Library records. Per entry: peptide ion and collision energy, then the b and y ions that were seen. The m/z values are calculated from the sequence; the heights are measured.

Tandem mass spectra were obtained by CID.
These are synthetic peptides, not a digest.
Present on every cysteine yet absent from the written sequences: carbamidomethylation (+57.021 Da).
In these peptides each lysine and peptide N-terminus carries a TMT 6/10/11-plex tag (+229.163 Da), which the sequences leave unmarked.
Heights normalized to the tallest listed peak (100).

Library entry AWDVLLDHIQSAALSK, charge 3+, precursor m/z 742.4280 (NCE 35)
Mz=232.158 abundance=1 assignment=y2++ | Mz=301.207 abundance=3 assignment=b1 | Mz=359.737 abundance=1 assignment=y5++ | Mz=376.276 abundance=24 assignment=y1 | Mz=463.308 abundance=49 assignment=y2 |
Mz=487.287 abundance=1 assignment=b2 | Mz=523.824 abundance=1 assignment=y8++ | Mz=576.392 abundance=65 assignment=y3 | Mz=590.322 abundance=100 assignment=b8++ | Mz=592.353 abundance=23 assignment=y9++ |
Mz=602.314 abundance=15 assignment=b3 | Mz=646.864 abundance=33 assignment=b9++ | Mz=647.429 abundance=62 assignment=y4 | Mz=649.867 abundance=6 assignment=y10++ | Mz=701.382 abundance=13 assignment=b4 |
Mz=706.409 abundance=43 assignment=y11++ | Mz=710.893 abundance=57 assignment=b10++ | Mz=718.466 abundance=34 assignment=y5 | Mz=754.409 abundance=6 assignment=b11++ | Mz=762.951 abundance=5 assignment=y12++ |
Mz=789.927 abundance=21 assignment=b12++ | Mz=805.498 abundance=39 assignment=y6 | Mz=812.485 abundance=17 assignment=y13++ | Mz=814.466 abundance=10 assignment=b5 | Mz=825.446 abundance=91 assignment=b13++ |
Mz=869.999 abundance=2 assignment=y14++ | Mz=881.988 abundance=29 assignment=b14++ | Mz=925.504 abundance=16 assignment=b15++ | Mz=927.550 abundance=15 assignment=b6 | Mz=933.557 abundance=51 assignment=y7 |
Mz=963.038 abundance=6 assignment=y15++ | Mz=1042.577 abundance=42 assignment=b7 | Mz=1046.641 abundance=11 assignment=y8 | Mz=1179.636 abundance=7 assignment=b8 | Mz=1292.720 abundance=3 assignment=b9 |
Mz=1298.727 abundance=2 assignment=y10

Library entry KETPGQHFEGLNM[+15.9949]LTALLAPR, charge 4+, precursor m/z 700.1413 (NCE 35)
Mz=272.172 abundance=6 assignment=y2 | Mz=294.218 abundance=2 assignment=b1++ | Mz=343.209 abundance=12 assignment=y3 | Mz=358.739 abundance=4 assignment=b2++ | Mz=409.263 abundance=2 assignment=b3++ |
Mz=412.908 abundance=5 assignment=b7+++ | Mz=456.293 abundance=16 assignment=y4 | Mz=457.789 abundance=4 assignment=b4++ | Mz=461.931 abundance=5 assignment=b8+++ | Mz=486.300 abundance=7 assignment=b5++ |
Mz=501.294 abundance=2 assignment=y9++ | Mz=504.945 abundance=14 assignment=b9+++ | Mz=523.952 abundance=21 assignment=b10+++ | Mz=550.329 abundance=10 assignment=b6++ | Mz=558.316 abundance=2 assignment=y10++ |
Mz=561.647 abundance=15 assignment=b11+++ | Mz=569.377 abundance=20 assignment=y5 | Mz=587.428 abundance=12 assignment=b1 | Mz=599.661 abundance=46 assignment=b12+++ | Mz=609.658 abundance=15 assignment=y16+++ |
Mz=614.858 abundance=3 assignment=y11++ | Mz=618.859 abundance=20 assignment=b7++ | Mz=628.665 abundance=10 assignment=y17+++ | Mz=640.414 abundance=20 assignment=y6 | Mz=643.368 abundance=14 assignment=y12++ |
Mz=648.673 abundance=100 assignment=b13+++ | Mz=661.016 abundance=1 assignment=y18+++ | Mz=686.368 abundance=21 assignment=b14+++ | Mz=692.393 abundance=4 assignment=b8++ | Mz=707.890 abundance=8 assignment=y13++ |
Mz=716.471 abundance=5 assignment=b2 | Mz=720.050 abundance=13 assignment=b15+++ | Mz=737.712 abundance=32 assignment=y20+++ | Mz=741.462 abundance=32 assignment=y7 | Mz=743.729 abundance=22 assignment=b16+++ |
Mz=756.914 abundance=12 assignment=b9++ | Mz=781.424 abundance=29 assignment=y14++ | Mz=785.425 abundance=8 assignment=b10++ | Mz=817.518 abundance=3 assignment=b3 | Mz=819.119 abundance=15 assignment=b18+++ |
Mz=841.967 abundance=10 assignment=b11++ | Mz=842.798 abundance=13 assignment=b19+++ | Mz=849.953 abundance=5 assignment=y15++ | Mz=854.546 abundance=14 assignment=y8 | Mz=875.149 abundance=4 assignment=b20+++ |
Mz=898.988 abundance=5 assignment=b12++ | Mz=942.493 abundance=3 assignment=y17++ | Mz=971.593 abundance=8 assignment=b5 | Mz=972.506 abundance=8 assignment=b13++ | Mz=991.020 abundance=2 assignment=y18++ |
Mz=1001.581 abundance=4 assignment=y9 | Mz=1029.048 abundance=3 assignment=b14++ | Mz=1099.651 abundance=2 assignment=b6 | Mz=1115.091 abundance=1 assignment=b16++ | Mz=1115.624 abundance=6 assignment=y10 |
Mz=1171.633 abundance=3 assignment=b17++ | Mz=1285.730 abundance=2 assignment=y12 | Mz=1414.772 abundance=1 assignment=y13

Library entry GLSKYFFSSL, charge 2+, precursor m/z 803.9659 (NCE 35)
Mz=287.192 abundance=5 assignment=b1 | Mz=400.276 abundance=6 assignment=b2 | Mz=487.308 abundance=4 assignment=b3 | Mz=504.318 abundance=37 assignment=b5++ | Mz=577.852 abundance=91 assignment=b6++ |
Mz=651.387 abundance=100 assignment=b7++ | Mz=660.874 abundance=1 assignment=y9++ | Mz=694.903 abundance=91 assignment=b8++ | Mz=738.419 abundance=36 assignment=b9++ | Mz=844.566 abundance=6 assignment=b4 |
Mz=1007.629 abundance=8 assignment=b5 | Mz=1120.624 abundance=5 assignment=y7 | Mz=1154.697 abundance=7 assignment=b6 | Mz=1207.656 abundance=11 assignment=y8 | Mz=1301.766 abundance=3 assignment=b7 |
Mz=1320.740 abundance=4 assignment=y9

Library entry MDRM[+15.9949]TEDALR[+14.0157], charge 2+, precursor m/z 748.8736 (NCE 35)
Mz=361.211 abundance=1 assignment=b1 | Mz=373.256 abundance=100 assignment=y3 | Mz=433.208 abundance=1 assignment=y7++ | Mz=476.238 abundance=15 assignment=b2 | Mz=488.283 abundance=28 assignment=y4 |
Mz=511.258 abundance=12 assignment=y8++ | Mz=562.749 abundance=4 assignment=b7++ | Mz=568.772 abundance=3 assignment=y9++ | Mz=598.268 abundance=4 assignment=b8++ | Mz=617.325 abundance=7 assignment=y5 |
Mz=632.339 abundance=12 assignment=b3 | Mz=654.810 abundance=10 assignment=b9++ | Mz=718.373 abundance=62 assignment=y6 | Mz=865.408 abundance=2 assignment=y7 | Mz=880.422 abundance=1 assignment=b5 |
Mz=1009.464 abundance=18 assignment=b6 | Mz=1021.510 abundance=6 assignment=y8 | Mz=1124.491 abundance=82 assignment=b7 | Mz=1195.528 abundance=2 assignment=b8 | Mz=1308.613 abundance=17 assignment=b9

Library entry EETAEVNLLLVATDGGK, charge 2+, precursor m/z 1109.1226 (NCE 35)
Mz=359.213 abundance=6 assignment=b1 | Mz=376.276 abundance=10 assignment=y1 | Mz=433.297 abundance=6 assignment=y2 | Mz=488.255 abundance=17 assignment=b2 | Mz=490.319 abundance=100 assignment=y3 |
Mz=589.303 abundance=17 assignment=b3 | Mz=605.346 abundance=16 assignment=y4 | Mz=660.340 abundance=23 assignment=b4 | Mz=706.393 abundance=34 assignment=y5 | Mz=777.430 abundance=98 assignment=y6 |
Mz=779.456 abundance=2 assignment=y13++ | Mz=789.383 abundance=76 assignment=b5 | Mz=814.975 abundance=2 assignment=y14++ | Mz=865.498 abundance=2 assignment=y15++ | Mz=876.499 abundance=65 assignment=y7 |
Mz=888.451 abundance=59 assignment=b6 | Mz=989.583 abundance=70 assignment=y8 | Mz=1002.494 abundance=57 assignment=b7 | Mz=1115.578 abundance=49 assignment=b8 | Mz=1215.751 abundance=21 assignment=y10 |
Mz=1228.662 abundance=82 assignment=b9 | Mz=1329.794 abundance=47 assignment=y11 | Mz=1341.746 abundance=68 assignment=b10 | Mz=1428.862 abundance=28 assignment=y12 | Mz=1440.815 abundance=50 assignment=b11 |
Mz=1511.852 abundance=17 assignment=b12 | Mz=1557.905 abundance=13 assignment=y13 | Mz=1612.900 abundance=4 assignment=b13 | Mz=1628.942 abundance=8 assignment=y14 | Mz=1727.927 abundance=27 assignment=b14 |
Mz=1729.990 abundance=14 assignment=y15 | Mz=1784.948 abundance=2 assignment=b15 | Mz=1841.969 abundance=5 assignment=b16 | Mz=1859.032 abundance=5 assignment=y16

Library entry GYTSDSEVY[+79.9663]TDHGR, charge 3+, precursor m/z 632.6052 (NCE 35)
Mz=185.103 abundance=4 assignment=y3++ | Mz=232.140 abundance=11 assignment=y2 | Mz=242.617 abundance=2 assignment=y4++ | Mz=287.192 abundance=5 assignment=b1 | Mz=293.141 abundance=7 assignment=y5++ |
Mz=369.199 abundance=33 assignment=y3 | Mz=414.655 abundance=22 assignment=y6++ | Mz=450.255 abundance=13 assignment=b2 | Mz=464.190 abundance=76 assignment=y7++ | Mz=484.226 abundance=23 assignment=y4 |
Mz=528.711 abundance=14 assignment=y8++ | Mz=551.303 abundance=23 assignment=b3 | Mz=572.227 abundance=89 assignment=y9++ | Mz=585.274 abundance=71 assignment=y5 | Mz=638.335 abundance=7 assignment=b4 |
Mz=673.256 abundance=3 assignment=y11++ | Mz=723.780 abundance=2 assignment=y12++ | Mz=753.362 abundance=76 assignment=b5 | Mz=805.312 abundance=6 assignment=y13++ | Mz=828.304 abundance=100 assignment=y6 |
Mz=832.838 abundance=10 assignment=b12++ | Mz=840.394 abundance=25 assignment=b6 | Mz=861.348 abundance=23 assignment=b13++ | Mz=927.372 abundance=39 assignment=y7 | Mz=969.436 abundance=71 assignment=b7 |
Mz=1056.415 abundance=5 assignment=y8 | Mz=1068.505 abundance=12 assignment=b8 | Mz=1143.447 abundance=2 assignment=y9 | Mz=1311.534 abundance=1 assignment=b9 | Mz=1527.609 abundance=4 assignment=b11

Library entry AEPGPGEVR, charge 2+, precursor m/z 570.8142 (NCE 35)
Mz=175.119 abundance=8 assignment=y1 | Mz=230.629 abundance=13 assignment=y4++ | Mz=274.187 abundance=61 assignment=y2 | Mz=301.207 abundance=18 assignment=b1 | Mz=403.230 abundance=4 assignment=y3 |
Mz=420.714 abundance=1 assignment=y8++ | Mz=430.250 abundance=88 assignment=b2 | Mz=527.303 abundance=3 assignment=b3 | Mz=557.304 abundance=4 assignment=y5 | Mz=584.324 abundance=16 assignment=b4 |
Mz=614.326 abundance=3 assignment=y6 | Mz=711.378 abundance=100 assignment=y7 | Mz=738.398 abundance=8 assignment=b6 | Mz=840.421 abundance=11 assignment=y8 | Mz=867.441 abundance=81 assignment=b7 |
Mz=966.509 abundance=12 assignment=b8

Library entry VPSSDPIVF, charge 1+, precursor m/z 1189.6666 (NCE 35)
Mz=475.292 abundance=4 assignment=y4 | Mz=513.323 abundance=1 assignment=b3 | Mz=600.355 abundance=2 assignment=b4 | Mz=715.382 abundance=100 assignment=b5 | Mz=812.435 abundance=1 assignment=b6 |
Mz=861.435 abundance=25 assignment=y8 | Mz=925.519 abundance=14 assignment=b7 | Mz=1024.588 abundance=49 assignment=b8

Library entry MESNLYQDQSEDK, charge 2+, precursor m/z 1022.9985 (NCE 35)
Mz=361.211 abundance=8 assignment=b1 | Mz=376.276 abundance=52 assignment=y1 | Mz=490.253 abundance=23 assignment=b2 | Mz=491.303 abundance=17 assignment=y2 | Mz=577.285 abundance=9 assignment=b3 |
Mz=620.345 abundance=7 assignment=y3 | Mz=621.296 abundance=2 assignment=y8++ | Mz=691.328 abundance=37 assignment=b4 | Mz=707.377 abundance=17 assignment=y4 | Mz=804.412 abundance=44 assignment=b5 |
Mz=835.436 abundance=52 assignment=y5 | Mz=950.463 abundance=30 assignment=y6 | Mz=967.476 abundance=34 assignment=b6 | Mz=1078.521 abundance=19 assignment=y7 | Mz=1095.534 abundance=24 assignment=b7 |
Mz=1210.561 abundance=100 assignment=b8 | Mz=1241.585 abundance=40 assignment=y8 | Mz=1338.620 abundance=12 assignment=b9 | Mz=1354.669 abundance=12 assignment=y9 | Mz=1425.652 abundance=5 assignment=b10 |
Mz=1468.712 abundance=8 assignment=y10 | Mz=1554.694 abundance=11 assignment=b11 | Mz=1555.744 abundance=24 assignment=y11 | Mz=1669.721 abundance=47 assignment=b12 | Mz=1684.786 abundance=7 assignment=y12

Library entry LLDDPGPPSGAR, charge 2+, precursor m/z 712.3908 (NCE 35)
Mz=343.254 abundance=1 assignment=b1 | Mz=456.338 abundance=1 assignment=b2 | Mz=571.365 abundance=12 assignment=b3 | Mz=686.392 abundance=96 assignment=b4 | Mz=738.389 abundance=100 assignment=y8 |
Mz=840.466 abundance=1 assignment=b6 | Mz=853.416 abundance=6 assignment=y9 | Mz=1081.527 abundance=1 assignment=y11

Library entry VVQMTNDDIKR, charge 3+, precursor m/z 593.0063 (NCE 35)
Mz=175.119 abundance=5 assignment=y1 | Mz=266.692 abundance=1 assignment=y2++ | Mz=323.234 abundance=59 assignment=y3++ | Mz=329.239 abundance=15 assignment=b1 | Mz=380.748 abundance=78 assignment=y4++ |
Mz=428.307 abundance=10 assignment=b2 | Mz=438.261 abundance=7 assignment=y5++ | Mz=495.283 abundance=3 assignment=y6++ | Mz=532.377 abundance=1 assignment=y2 | Mz=545.806 abundance=5 assignment=y7++ |
Mz=556.366 abundance=100 assignment=b3 | Mz=611.327 abundance=5 assignment=y8++ | Mz=645.461 abundance=7 assignment=y3 | Mz=675.356 abundance=7 assignment=y9++ | Mz=687.406 abundance=14 assignment=b4 |
Mz=724.890 abundance=25 assignment=y10++ | Mz=760.488 abundance=3 assignment=y4 | Mz=788.454 abundance=10 assignment=b5 | Mz=801.950 abundance=33 assignment=b10++ | Mz=902.497 abundance=3 assignment=b6 |
Mz=1017.524 abundance=23 assignment=b7 | Mz=1090.605 abundance=1 assignment=y7 | Mz=1132.551 abundance=19 assignment=b8

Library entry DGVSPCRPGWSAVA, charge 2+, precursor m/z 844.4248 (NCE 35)
Mz=345.197 abundance=33 assignment=b1 | Mz=402.219 abundance=18 assignment=b2 | Mz=501.287 abundance=40 assignment=b3 | Mz=502.243 abundance=7 assignment=y9++ | Mz=578.293 abundance=4 assignment=b9++ |
Mz=588.319 abundance=36 assignment=b4 | Mz=590.293 abundance=2 assignment=y6 | Mz=671.332 abundance=12 assignment=b10++ | Mz=672.330 abundance=3 assignment=y13++ | Mz=685.372 abundance=1 assignment=b5 |
Mz=687.346 abundance=12 assignment=y7 | Mz=714.848 abundance=29 assignment=b11++ | Mz=750.367 abundance=85 assignment=b12++ | Mz=799.901 abundance=100 assignment=b13++ | Mz=1001.504 abundance=17 assignment=b7 |
Mz=1003.478 abundance=6 assignment=y9 | Mz=1098.556 abundance=2 assignment=b8 | Mz=1100.531 abundance=38 assignment=y10 | Mz=1155.578 abundance=1 assignment=b9 | Mz=1187.563 abundance=34 assignment=y11 |
Mz=1286.631 abundance=3 assignment=y12 | Mz=1341.657 abundance=2 assignment=b10 | Mz=1343.652 abundance=35 assignment=y13 | Mz=1499.726 abundance=1 assignment=b12

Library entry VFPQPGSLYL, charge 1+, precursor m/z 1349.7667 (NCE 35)
Mz=476.307 abundance=30 assignment=b2 | Mz=573.360 abundance=4 assignment=b3 | Mz=649.356 abundance=64 assignment=y6 | Mz=701.418 abundance=91 assignment=b4 | Mz=777.414 abundance=2 assignment=y7 |
Mz=798.471 abundance=2 assignment=b5 | Mz=855.493 abundance=11 assignment=b6 | Mz=874.467 abundance=63 assignment=y8 | Mz=942.525 abundance=37 assignment=b7 | Mz=1021.535 abundance=70 assignment=y9 |
Mz=1055.609 abundance=75 assignment=b8 | Mz=1218.672 abundance=100 assignment=b9

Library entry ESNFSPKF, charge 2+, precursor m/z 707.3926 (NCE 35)
Mz=359.213 abundance=29 assignment=b1 | Mz=427.752 abundance=2 assignment=y5++ | Mz=446.245 abundance=13 assignment=b2 | Mz=523.344 abundance=10 assignment=y2 | Mz=560.288 abundance=41 assignment=b3 |
Mz=620.397 abundance=81 assignment=y3 | Mz=624.853 abundance=100 assignment=b7++ | Mz=794.388 abundance=56 assignment=b5 | Mz=854.497 abundance=21 assignment=y5 | Mz=891.441 abundance=3 assignment=b6 |
Mz=968.540 abundance=15 assignment=y6 | Mz=1055.572 abundance=36 assignment=y7